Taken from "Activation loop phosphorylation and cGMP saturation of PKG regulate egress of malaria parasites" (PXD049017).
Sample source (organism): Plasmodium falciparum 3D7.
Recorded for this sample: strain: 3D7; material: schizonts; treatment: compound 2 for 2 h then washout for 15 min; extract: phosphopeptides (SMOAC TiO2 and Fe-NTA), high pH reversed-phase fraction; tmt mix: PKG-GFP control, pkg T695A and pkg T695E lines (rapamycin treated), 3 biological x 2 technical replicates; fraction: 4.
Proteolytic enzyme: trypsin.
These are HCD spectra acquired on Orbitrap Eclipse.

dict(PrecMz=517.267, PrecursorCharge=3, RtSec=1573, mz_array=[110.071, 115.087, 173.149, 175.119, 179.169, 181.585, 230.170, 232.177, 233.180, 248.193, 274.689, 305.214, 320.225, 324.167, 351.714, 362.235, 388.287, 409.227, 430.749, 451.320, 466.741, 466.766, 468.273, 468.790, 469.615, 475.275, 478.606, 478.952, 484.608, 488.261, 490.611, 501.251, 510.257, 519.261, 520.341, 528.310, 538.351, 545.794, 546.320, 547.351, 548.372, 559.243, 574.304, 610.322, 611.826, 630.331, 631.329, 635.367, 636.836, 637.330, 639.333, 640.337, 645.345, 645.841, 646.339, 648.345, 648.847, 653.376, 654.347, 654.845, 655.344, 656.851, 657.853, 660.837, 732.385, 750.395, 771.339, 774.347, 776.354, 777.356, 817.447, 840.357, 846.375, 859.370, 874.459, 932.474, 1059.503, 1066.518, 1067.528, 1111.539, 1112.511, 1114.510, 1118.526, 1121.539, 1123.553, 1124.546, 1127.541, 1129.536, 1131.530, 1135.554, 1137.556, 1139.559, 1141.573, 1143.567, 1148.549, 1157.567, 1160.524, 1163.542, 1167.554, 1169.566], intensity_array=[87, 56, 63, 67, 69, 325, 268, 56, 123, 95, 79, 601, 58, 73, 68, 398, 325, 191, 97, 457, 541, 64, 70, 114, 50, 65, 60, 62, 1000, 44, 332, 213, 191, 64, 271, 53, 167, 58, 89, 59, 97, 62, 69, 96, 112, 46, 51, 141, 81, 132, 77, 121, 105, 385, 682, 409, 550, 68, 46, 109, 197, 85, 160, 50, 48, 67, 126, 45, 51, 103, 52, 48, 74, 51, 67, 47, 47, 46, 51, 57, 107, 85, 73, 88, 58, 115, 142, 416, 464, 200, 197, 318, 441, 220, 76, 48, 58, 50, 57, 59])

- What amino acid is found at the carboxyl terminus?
  It is lysine (K).

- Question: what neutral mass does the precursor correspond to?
  Evaluating 3 × (m/z − 1.00728) gives 1548.779 Da.

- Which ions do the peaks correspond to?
  tag ion = 305.214 | b4^2 = 351.714 | b1 = 362.235 | b5^2 = 409.227 | y1 = 451.320 | b6^2 = 466.741 | prec-H3PO4^3 = 484.608 | b7-H3PO4^2 = 501.251 | y2-H3PO4 = 520.341 | b3-H2O = 528.310 | y7-H3PO4^2 = 545.794 | b3 = 546.320 | y3-H3PO4 = 635.367 | y4-H3PO4 = 750.395 | b5 = 817.447 | b6 = 932.474

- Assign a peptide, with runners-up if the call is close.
  (tmtpro)-GPSRDDS(ph)K(tmtpro)
Conf.: near certain

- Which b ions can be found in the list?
  b1, b3, b4, b5 and b6.

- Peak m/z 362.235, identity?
  m/z 362.235 represents b1, namely the first residue (G), charge 1+.